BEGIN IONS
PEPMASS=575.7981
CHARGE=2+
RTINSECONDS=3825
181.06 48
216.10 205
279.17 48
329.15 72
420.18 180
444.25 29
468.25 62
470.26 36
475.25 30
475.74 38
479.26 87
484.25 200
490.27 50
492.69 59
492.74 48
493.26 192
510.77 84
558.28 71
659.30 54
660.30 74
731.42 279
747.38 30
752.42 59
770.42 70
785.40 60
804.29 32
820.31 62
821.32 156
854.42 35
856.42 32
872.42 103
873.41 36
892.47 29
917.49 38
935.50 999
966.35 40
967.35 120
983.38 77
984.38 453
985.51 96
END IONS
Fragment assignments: 216.10 b(2) | 279.17 y(2) | 468.25 y(8)^2 | 484.25 b(9)-H2O^2 | 493.26 b(9)^2 | 785.40 b(7) | 854.42 b(8)-H2O | 872.42 b(8) | 917.49 y(8)-H2O | 935.50 y(8) | 985.51 b(9)
Proposed sequence: SQPKSWASLF, probability 0.90
Elemental formula: C54H79N13O15 | Error: -0.2 ppm | From protein: Ubiquitin carboxyl-terminal hydrolase 10 (USP10, Q14694) | Protein's organism: Homo sapiens | Stretches of unproven order: S1-Q2, P3-A7

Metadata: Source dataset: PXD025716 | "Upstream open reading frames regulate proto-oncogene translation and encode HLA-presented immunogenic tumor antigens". Taxon: Homo sapiens. Recorded for this sample: material: CD34-enriched hematopoietic progenitor cells from mobilized blood; clinical group: benign (no hematological malignancy); extract: HLA class I peptides (W6/32 immunoaffinity); method: nano-LC-MS/MS, Orbitrap Fusion Lumos, CID, positive. The spectra come from peptides that were not subjected to protease digestion. Fragmentation was done with CID.